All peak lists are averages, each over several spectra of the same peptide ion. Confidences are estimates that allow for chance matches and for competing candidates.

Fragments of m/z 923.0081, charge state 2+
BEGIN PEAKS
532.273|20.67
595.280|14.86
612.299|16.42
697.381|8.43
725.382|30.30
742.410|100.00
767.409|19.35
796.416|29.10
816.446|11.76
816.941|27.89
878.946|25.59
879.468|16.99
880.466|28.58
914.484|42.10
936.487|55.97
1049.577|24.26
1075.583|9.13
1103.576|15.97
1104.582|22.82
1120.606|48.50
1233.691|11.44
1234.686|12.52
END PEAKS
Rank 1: VNVNGGAIALGHPLGATGAR, probability 90%
PTMs: none; Calculated monoisotopic mass: 1844.0017 Da; Matched intensity: 79%
Fragment ions:
532.273 → y6
595.280 → b7-17
612.299 → b7
697.381 → a8
725.382 → b8
742.410 → y8
796.416 → b9
816.446 → y18^2+
879.468 → y9
914.484 → precursor-17^2+
936.487 → y10
1049.577 → y11
1075.583 → a12
1103.576 → b12
1120.606 → y12
1233.691 → y13
1234.686 → y13 isotope

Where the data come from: Material from Zea mays was analysed. The fragmentation method was CID.